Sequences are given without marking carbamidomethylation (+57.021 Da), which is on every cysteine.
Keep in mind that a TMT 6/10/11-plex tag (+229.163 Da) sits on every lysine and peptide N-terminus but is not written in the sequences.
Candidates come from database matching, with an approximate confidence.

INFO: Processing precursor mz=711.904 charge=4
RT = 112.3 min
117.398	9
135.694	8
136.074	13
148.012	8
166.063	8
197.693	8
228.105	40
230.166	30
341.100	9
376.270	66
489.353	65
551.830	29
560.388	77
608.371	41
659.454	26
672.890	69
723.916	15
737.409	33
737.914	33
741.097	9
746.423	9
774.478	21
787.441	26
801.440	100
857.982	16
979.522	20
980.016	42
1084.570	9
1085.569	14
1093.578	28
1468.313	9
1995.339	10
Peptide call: LLCEKLEEQLQDLDVALK
Estimated confidence: near certain
Also possible: none found
PTMs: only the fixed ones
Matched intensity: 78%
Bonds covered: 12 of 17
Protein: Remodeling and spacing factor 1 (Rsf1, E9PWW9)
Residues: 945-962
Residues whose order the peaks leave open: L1-K5, Q11-D12
Fragment matches:
* 801.440 = b9^2
* 560.388 = y3
* 672.890 = b7^2
* 376.270 = y1
* 489.353 = y2
* 980.016 = b12^2 isotope
* 608.371 = b6^2
* 737.914 = b8^2 isotope
* 737.409 = b8^2
* 230.166 = tag ion
* 551.830 = b5^2
* 1093.578 = b14^2
* 659.454 = y4
* 774.478 = y5
* 979.522 = b12^2
* 857.982 = b10^2
* 1084.570 = b14-H2O^2

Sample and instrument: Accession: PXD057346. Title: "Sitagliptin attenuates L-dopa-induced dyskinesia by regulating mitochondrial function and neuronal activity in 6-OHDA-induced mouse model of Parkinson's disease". Sample source (organism): Mus musculus. The sample: run type: fraction series; material: striatum; mixed conditions: vehicle + L-dopa and sitagliptin + L-dopa; fraction: fraction 09. Protein cleavage by trypsin. The measurements used Orbitrap Exploris 240 as the mass spectrometer and HCD for fragmentation.